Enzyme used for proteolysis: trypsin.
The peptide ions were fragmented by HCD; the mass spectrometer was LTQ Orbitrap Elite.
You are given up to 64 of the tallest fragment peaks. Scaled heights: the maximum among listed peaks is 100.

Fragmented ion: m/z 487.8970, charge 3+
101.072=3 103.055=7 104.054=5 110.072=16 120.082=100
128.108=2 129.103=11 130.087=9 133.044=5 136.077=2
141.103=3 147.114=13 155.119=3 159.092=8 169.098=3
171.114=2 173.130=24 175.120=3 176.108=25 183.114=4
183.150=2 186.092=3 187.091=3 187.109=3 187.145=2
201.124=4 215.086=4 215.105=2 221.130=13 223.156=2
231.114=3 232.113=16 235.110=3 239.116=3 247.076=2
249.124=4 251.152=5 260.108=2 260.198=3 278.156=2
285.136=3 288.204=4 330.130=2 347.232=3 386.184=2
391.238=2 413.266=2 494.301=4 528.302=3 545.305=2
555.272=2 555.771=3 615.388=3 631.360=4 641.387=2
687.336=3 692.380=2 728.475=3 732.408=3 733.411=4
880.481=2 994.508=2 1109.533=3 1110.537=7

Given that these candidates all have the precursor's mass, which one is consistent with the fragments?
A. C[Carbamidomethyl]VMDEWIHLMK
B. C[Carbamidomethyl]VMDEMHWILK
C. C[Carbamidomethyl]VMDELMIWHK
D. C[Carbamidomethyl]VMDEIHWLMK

(A)
Matched b and y ions stand at 6 for A, 4 for B, 2 for C and 4 for D.

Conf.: 0.99
Peak annotations:
y1: 147.11
y2: 278.16
y3: 391.24
y4: 528.30
y5: 641.39
b2: 260.11
y1-H2O: 129.10
y1-NH3: 130.09
a1: 133.04
a2: 232.11
M immonium: 104.05
H immonium: 110.07
W immonium: 159.09